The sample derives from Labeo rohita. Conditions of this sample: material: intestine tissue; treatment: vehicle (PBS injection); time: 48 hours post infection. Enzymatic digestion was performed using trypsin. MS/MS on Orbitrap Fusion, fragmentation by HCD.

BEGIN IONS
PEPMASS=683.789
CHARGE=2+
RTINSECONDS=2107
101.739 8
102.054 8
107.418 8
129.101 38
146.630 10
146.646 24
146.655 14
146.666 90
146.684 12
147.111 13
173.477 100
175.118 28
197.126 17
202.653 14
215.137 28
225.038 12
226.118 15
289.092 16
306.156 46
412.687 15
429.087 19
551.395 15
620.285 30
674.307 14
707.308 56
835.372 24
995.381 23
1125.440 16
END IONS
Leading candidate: ELEC[Carbamidomethyl]QSGAADMR [0.90]
Bonds covered: 6 of 11
From protein: CDK5 regulatory subunit-associated 3 (ROHU_031331, A0A498LSG3)
Location: 330-341
Measured neutral mass: 1365.563 Da
Residues the ladder does not order: E1-E3, G7-D10
Interpreted peaks: 707.308 (y7) | 306.156 (y2) | 620.285 (y6) | 215.137 (a2) | 175.118 (y1) | 835.372 (y8) | 995.381 (y9) | 102.054 (a1)